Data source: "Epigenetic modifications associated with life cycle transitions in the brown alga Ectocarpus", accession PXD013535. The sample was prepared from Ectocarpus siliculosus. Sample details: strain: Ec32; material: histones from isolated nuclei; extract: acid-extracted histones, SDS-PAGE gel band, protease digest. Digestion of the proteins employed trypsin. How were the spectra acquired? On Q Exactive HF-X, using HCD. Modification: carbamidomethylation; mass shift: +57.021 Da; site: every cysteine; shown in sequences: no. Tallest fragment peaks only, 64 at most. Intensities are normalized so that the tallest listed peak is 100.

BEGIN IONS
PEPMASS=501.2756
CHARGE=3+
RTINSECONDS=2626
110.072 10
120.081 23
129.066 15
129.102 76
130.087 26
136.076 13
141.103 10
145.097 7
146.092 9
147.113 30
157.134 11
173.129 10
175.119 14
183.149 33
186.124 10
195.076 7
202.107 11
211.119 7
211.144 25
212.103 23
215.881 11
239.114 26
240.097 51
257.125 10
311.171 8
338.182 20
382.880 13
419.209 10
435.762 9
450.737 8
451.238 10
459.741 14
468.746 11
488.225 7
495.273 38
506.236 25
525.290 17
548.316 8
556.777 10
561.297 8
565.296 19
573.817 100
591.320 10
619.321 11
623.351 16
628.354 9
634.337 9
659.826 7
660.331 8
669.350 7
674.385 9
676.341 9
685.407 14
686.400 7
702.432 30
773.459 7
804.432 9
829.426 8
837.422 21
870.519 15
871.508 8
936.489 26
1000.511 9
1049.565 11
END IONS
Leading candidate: QQVPLVNDRFSAK [confident, 99%]
Modifications: none | Molecular formula: C66H108N20O20 | Share of listed intensity explained: 60% | Backbone bonds with an ion: 6 of 12 | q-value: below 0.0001 | Measured neutral mass: 1500.805 Da
Explained peaks:
m/z 120.081: imm. F
m/z 129.102: y1-H2O
m/z 130.087: y1-NH3
m/z 147.113: y1
m/z 183.149: internal PL-CO
m/z 211.144: internal PL
m/z 239.114: b2-H2O
m/z 240.097: b2-NH3
m/z 257.125: b2
m/z 338.182: b3-H2O
m/z 382.880: y10³⁺
m/z 459.741: y8-H2O²⁺
m/z 468.746: y8²⁺
m/z 495.273: parent-H2O³⁺
m/z 506.236: internal DRFS
m/z 525.290: y9²⁺
m/z 548.316: b5-H2O
m/z 573.817: y10²⁺
m/z 591.320: y5-NH3
m/z 623.351: y11²⁺
m/z 669.350: b12-H2O²⁺
m/z 837.422: y7
m/z 936.489: y8
m/z 1049.565: y9